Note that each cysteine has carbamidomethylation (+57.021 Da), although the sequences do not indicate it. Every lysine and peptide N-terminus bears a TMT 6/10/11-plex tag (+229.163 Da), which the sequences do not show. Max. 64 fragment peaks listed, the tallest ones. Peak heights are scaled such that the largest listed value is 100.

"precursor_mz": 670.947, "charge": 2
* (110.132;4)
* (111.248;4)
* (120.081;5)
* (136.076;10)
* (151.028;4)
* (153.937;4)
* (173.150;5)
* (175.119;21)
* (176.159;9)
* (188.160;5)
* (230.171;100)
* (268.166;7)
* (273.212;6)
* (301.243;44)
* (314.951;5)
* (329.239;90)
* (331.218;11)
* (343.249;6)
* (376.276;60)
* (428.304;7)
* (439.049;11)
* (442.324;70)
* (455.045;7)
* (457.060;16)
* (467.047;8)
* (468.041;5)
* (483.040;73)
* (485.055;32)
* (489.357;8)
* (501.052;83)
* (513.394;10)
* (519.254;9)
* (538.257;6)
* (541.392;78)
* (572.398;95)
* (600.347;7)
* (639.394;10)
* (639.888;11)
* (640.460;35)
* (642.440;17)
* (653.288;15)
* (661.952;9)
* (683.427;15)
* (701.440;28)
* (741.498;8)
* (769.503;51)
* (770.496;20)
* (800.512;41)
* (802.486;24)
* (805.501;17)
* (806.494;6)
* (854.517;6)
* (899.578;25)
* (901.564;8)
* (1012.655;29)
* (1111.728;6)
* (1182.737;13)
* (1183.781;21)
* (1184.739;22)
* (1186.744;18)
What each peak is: 230.17 = cleaved tag | 301.24 = a1 | 329.24 = b1 | 376.28 = y1 | 442.32 = b2 | 513.39 = a3 | 541.39 = b3 | 572.40 = y3 | 640.46 = b4 | 661.95 = prec-H2O++ | 683.43 = y4-H2O | 701.44 = y4 | 769.50 = b5 | 800.51 = y5 | 899.58 = y6 | 1012.66 = y7
Candidate peptides:
#1 VLVVEPVK	99%
Modified residues: only the fixed ones | Monoisotopic mass: 1339.8845 Da | Intensity explained: 56% | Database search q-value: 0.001 | Protein's organism: Mus musculus | Order not shown by the fragments: P6-V7

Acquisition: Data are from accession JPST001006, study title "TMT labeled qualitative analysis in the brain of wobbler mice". The sample under study is from Mus musculus. Conditions of this sample: material: brain; tmt mix: wobbler and wild type; fraction: 5. Protein digestion was performed with trypsin. Acquisition instrument: Q Exactive.